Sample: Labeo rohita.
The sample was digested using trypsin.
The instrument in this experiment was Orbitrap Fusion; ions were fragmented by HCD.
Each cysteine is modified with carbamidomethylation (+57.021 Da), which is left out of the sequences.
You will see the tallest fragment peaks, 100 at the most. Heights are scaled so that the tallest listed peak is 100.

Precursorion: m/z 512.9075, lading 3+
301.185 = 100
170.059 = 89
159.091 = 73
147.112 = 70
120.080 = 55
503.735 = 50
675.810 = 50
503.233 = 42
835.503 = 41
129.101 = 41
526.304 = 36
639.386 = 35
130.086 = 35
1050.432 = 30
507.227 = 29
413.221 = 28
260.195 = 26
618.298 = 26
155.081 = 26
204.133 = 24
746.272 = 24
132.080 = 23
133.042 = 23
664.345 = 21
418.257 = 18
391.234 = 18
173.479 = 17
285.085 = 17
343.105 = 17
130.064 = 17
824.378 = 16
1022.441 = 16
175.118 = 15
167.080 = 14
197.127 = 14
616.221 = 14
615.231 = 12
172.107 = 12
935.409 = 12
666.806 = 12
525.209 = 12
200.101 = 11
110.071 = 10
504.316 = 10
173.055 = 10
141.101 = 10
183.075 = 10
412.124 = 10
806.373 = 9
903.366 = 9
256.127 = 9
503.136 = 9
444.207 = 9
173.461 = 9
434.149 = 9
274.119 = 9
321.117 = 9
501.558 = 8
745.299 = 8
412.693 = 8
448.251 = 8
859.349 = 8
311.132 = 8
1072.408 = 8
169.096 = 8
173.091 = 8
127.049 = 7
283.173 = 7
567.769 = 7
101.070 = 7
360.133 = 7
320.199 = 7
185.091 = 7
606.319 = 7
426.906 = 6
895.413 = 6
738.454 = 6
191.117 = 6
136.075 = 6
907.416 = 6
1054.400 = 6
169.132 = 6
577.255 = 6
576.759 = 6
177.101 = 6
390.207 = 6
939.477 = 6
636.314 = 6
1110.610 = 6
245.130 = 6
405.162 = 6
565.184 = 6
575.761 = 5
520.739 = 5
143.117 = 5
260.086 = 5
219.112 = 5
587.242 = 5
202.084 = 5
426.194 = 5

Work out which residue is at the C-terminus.
Lysine, i.e. K.

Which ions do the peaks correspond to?
147.112 y1 +K
204.133 y2 +G
301.185 y3 +P
448.251 y4 +F
606.319 y6 +GT
567.769 y10 2+
618.298 y11 2+ +T
675.810 y12 2+ +D
129.101 y1-H2O
130.086 y1-NH3
283.173 y3-H2O
666.806 y12-H2O 2+
274.119 a2
507.227 precursor-NH3 3+
101.070 Q immonium
120.080 F immonium
159.091 W immonium

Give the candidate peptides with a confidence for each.
WDTQREDGTFPGK
How sure: very high, 99%
Other candidates: n/a